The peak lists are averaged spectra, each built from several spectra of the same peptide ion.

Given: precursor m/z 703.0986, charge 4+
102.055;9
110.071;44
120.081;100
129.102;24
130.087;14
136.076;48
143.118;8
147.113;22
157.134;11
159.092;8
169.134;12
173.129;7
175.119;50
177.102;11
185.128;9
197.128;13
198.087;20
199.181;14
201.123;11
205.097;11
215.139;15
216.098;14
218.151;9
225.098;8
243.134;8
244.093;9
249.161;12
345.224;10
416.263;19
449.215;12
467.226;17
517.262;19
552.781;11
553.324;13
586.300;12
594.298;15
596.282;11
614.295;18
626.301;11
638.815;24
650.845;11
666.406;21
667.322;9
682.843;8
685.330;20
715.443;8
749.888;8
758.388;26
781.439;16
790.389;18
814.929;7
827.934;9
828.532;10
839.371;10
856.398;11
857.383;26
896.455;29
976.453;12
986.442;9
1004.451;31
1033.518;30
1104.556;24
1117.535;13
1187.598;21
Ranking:
* ELSHFAN[Deamidated]GFLIGSALM[Oxidation]AHDDLHAAVR, near certain, 99%
PTMs: deamidation on N7 and oxidation on M16; Calculated mass: 2808.3653 Da; Matched intensity: 76%; Source protein: Tryptophan biosynthesis protein TrpCF (trpC, P00909); Protein positions: 226-251
Marked peaks: y1 175.12, y3 345.22, y4 416.26, y5 553.32, y6 666.41, y7 781.44, y8 896.46, y9 1033.52, y9(2+) 517.26, y10 1104.56, y10(2+) 552.78, y11(2+) 626.30, y12(2+) 682.84, y15(2+) 790.39, b2 243.13, b4 467.23, b5 614.30, b6 685.33, b8 857.38, b9 1004.45, b10 1117.54, y11-64 1187.60, y11-64(2+) 594.30, y12-64(2+) 650.85, y15-64(2+) 758.39, b4-18 449.22, b5-18 596.28, b6-18 667.32, b8-18 839.37, b9-18 986.44, a1 102.06, a2 215.14, a5 586.30, a9 976.45, int AL-28 157.13, int LS-28 173.13, int GF-28 177.10, int AL 185.13, int GSA-18 198.09, int LS 201.12, int GF 205.10, int GSA 216.10, int SH 225.10, int AN[Deamidated]G 244.09, immonium H 110.07, immonium F 120.08

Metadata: Organism: Escherichia coli. Fragmentation was done with HCD.